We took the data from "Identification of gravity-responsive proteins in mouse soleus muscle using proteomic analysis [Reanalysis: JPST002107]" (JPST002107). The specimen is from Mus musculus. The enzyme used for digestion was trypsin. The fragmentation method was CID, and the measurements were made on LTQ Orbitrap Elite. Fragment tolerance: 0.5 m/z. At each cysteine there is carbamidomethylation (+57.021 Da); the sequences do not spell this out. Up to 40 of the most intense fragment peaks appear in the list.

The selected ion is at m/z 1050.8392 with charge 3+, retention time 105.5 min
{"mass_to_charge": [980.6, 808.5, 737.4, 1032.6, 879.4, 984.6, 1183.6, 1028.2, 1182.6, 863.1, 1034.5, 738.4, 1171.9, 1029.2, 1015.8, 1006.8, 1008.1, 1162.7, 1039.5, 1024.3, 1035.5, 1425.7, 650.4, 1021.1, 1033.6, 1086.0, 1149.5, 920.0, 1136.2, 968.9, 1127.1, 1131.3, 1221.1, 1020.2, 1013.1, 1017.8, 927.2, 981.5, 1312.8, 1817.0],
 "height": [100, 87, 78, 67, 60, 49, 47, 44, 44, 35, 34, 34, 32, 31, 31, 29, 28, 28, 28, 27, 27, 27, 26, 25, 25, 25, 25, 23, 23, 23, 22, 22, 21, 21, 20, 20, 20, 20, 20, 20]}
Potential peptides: {"DIKEKLCYVALDFENEMATAASSSSLEK with an M+1 precursor": "90%"}
Elemental formula: C135H217N33O49S2
Calculated monoisotopic mass: 3148.4944 Da
Explained intensity: 62%
Neutral mass: 3149.496 Da (M+1 peak)
Stretches of unproven order: D1-V9, A10-L11, D12-E14, M17-A18, S23-K28
Ion assignments: [(650.4, "y6"), (737.4, "y7"), (808.5, "y8"), (879.4, "y9"), (980.6, "y10"), (1182.6, "y12"), (1425.7, "y14"), (1817.0, "y17"), (1149.5, "b9"), (863.1, "b14(2+)"), (920.0, "b15(2+)"), (984.6, "b16(2+)"), (1086.0, "b18(2+)"), (1136.2, "b19(2+)"), (1171.9, "b20(2+)"), (1032.6, "b8-18"), (1127.1, "b19-18(2+)"), (1162.7, "b20-18(2+)"), (738.4, "y7 13C"), (981.5, "y10 13C"), (1033.6, "b8-18 13C")]